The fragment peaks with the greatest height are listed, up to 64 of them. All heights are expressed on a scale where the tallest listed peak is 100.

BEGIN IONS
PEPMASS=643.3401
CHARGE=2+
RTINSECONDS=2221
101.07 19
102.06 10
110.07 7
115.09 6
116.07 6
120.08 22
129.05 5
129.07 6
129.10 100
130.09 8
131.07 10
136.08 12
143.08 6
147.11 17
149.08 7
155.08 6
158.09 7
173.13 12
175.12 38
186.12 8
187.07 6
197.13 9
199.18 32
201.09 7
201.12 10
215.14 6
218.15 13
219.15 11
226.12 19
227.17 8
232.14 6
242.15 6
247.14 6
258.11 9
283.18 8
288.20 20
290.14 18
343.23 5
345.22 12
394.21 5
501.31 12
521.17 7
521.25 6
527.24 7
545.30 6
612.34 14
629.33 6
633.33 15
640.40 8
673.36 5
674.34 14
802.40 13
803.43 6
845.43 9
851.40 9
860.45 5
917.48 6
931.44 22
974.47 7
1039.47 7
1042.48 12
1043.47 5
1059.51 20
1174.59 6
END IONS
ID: LLQEQEQELR
Confidence in the match: secure, 99%
PTMs: none
Molecular formula: C54H92N16O20
Precursor error: -1.3 ppm
Backbone bonds with an ion: 7 of 9
Protein match: Protein regulator of cytokinesis 1 (Prc1, Q99K43)
Location: 123-132
Species: Mus musculus
Measured neutral mass: 1284.666 Da
Interpreted peaks: 101.07 = immonium Q, 102.06 = immonium E, 158.09 = y1-NH3, 175.12 = y1, 199.18 = a2, 227.17 = b2, 288.20 = y2, 521.25 = y8-H2O++, 545.30 = y4, 612.34 = b5, 674.34 = y5, 802.40 = y6, 931.44 = y7, 1042.48 = y8-NH3, 1059.51 = y8

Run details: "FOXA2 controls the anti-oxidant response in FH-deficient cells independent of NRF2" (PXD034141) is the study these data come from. Source organism: Mus musculus. Proteins were cut into peptides with trypsin. Fragmentation: HCD; instrument: Q Exactive HF.